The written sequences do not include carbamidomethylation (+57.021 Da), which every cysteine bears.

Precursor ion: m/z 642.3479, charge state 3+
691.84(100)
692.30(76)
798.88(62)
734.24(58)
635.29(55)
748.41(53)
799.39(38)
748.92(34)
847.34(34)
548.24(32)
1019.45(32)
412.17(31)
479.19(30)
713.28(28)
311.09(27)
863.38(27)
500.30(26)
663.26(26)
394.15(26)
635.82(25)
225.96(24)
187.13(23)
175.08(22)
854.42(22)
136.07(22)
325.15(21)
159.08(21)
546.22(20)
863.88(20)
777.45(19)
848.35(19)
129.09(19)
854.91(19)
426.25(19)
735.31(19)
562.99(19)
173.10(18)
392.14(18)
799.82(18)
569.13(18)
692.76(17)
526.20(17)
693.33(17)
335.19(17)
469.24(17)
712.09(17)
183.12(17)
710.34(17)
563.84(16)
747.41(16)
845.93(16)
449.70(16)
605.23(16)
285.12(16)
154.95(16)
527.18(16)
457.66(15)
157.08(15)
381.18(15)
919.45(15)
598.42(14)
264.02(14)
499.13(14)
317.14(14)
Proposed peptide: GVLGVGVPQVTAIADCAAAR
Chance of being right: 99%
Competing matches: n/a
Mods: only the fixed ones; Theoretical neutral mass: 1924.0200 Da; Mass error: +1.0 ppm; Matched intensity: 21%; Cleavages seen: 9 of 19; Protein match: IMP dehydrogenase subunit (Tery_3306, Q10ZB2); Organism: Trichodesmium erythraeum; Neutral mass: 1924.022 Da
Marked peaks: 734.24 [y7+]; 847.34 [y8+]; 548.24 [y5+]; 1019.45 [y10+]; 663.26 [y6+]; 175.08 [y1+]; 159.08 [y3++]; 848.35 [y8+ iso1]; 129.09 [a2+]; 426.25 [b5+]; 735.31 [y7+ iso1]; 157.08 [b2+]; 317.14 [y3+]

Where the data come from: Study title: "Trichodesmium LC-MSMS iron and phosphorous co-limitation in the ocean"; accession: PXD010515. The sample analysed here came from Trichodesmium erythraeum IMS101. Conditions of this sample: strain: IMS101. Cleaved with trypsin. What were the spectra measured on? Orbitrap Fusion. Fragment tolerance: 0.5 m/z.